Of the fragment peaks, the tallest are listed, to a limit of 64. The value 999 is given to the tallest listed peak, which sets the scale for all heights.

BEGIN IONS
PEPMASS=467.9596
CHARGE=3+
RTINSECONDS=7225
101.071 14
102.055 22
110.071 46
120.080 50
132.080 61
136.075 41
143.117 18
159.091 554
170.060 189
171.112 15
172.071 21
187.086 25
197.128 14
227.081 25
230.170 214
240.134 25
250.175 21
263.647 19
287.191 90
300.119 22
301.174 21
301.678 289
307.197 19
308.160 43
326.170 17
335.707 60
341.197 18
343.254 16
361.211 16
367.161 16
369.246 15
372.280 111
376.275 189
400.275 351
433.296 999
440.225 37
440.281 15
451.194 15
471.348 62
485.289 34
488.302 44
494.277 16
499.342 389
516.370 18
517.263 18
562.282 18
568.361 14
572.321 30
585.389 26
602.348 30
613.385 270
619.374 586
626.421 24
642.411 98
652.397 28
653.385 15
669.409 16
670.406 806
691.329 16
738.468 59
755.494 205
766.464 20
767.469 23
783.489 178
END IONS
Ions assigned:
* 376.275 = y1
* 433.296 = y2
* 619.374 = y3
* 287.191 = b1
* 400.275 = b2
* 499.342 = b3
* 613.385 = b4
* 670.406 = b5
* 783.489 = b6
* 602.348 = y3-NH3
* 301.678 = y3-NH3²⁺
* 652.397 = b5-H2O
* 653.385 = b5-NH3
* 766.464 = b6-NH3
* 372.280 = a2
* 471.348 = a3
* 585.389 = a4
* 642.411 = a5
* 755.494 = a6
* 143.117 = int GL-CO
* 171.112 = int GL
* 172.071 = int NG
* 159.091 = imm. W
* 230.170 = intact tag
Putative peptide: (tmt)-GLVNGLWGK(tmt)
Match probability: 99%
Lower-ranked matches: nothing close
Modified residues: a TMT 6/10/11-plex tag on the N-terminus and a TMT 6/10/11-plex tag on K9
Chemical formula: C60[13C]8H110N14[15N]2O15
Error: +1.7 ppm
Bonds covered: 8 of 8
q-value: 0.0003
Source protein: Hemoglobin subunit beta-A/B (HBB, P07412)
Organism: Felis catus
Neutral mass: 1400.857 Da
Order taken from the database: none

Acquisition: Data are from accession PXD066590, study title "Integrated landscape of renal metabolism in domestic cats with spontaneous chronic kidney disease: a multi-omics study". The sample was obtained from Felis catus. Experimental condition: material: kidney cortex. Protease used: trypsin. Data acquired on Orbitrap Fusion Lumos.